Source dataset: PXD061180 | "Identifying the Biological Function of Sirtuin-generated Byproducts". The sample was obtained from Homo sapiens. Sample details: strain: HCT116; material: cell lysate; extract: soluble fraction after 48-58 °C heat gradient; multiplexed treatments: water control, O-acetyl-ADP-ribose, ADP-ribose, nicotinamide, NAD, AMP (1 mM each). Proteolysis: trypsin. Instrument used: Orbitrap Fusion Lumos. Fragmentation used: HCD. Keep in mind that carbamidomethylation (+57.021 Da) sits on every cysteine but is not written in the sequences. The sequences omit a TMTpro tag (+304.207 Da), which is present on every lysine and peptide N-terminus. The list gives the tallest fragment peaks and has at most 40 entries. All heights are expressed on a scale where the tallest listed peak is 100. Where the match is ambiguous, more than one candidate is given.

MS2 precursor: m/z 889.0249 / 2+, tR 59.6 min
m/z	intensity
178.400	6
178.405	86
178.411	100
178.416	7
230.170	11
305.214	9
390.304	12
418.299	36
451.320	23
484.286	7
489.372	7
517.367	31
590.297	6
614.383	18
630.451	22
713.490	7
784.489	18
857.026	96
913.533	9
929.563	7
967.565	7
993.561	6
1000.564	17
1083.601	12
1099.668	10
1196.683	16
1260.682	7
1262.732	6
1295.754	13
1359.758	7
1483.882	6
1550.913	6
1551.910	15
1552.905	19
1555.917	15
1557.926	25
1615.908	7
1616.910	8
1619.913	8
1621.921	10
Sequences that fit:
#1 LVLM(ox)SEGLYK (secure)
Formula: C69[13C]14H139N13[15N]4O22S
Calculated monoisotopic mass: 1776.0352 Da
Mass error: +0.0 ppm
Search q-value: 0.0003
Observed mass: 1776.035 Da
Specificity: one end was not made by the enzyme
Assignments: 305.214: intact tag; 390.304: a1; 418.299: b1; 451.320: y1; 489.372: a2; 517.367: b2; 614.383: y2; 630.451: b3; 713.490: b4-CH4SO; 784.489: y4; 857.026: p-CH4SO++; 913.533: y5; 929.563: b6-CH4SO; 993.561: b6; 1000.564: y6; 1083.601: y7-CH4SO; 1099.668: b8-CH4SO; 1196.683: y8-CH4SO; 1260.682: y8; 1262.732: b9-CH4SO; 1295.754: y9-CH4SO; 1359.758: y9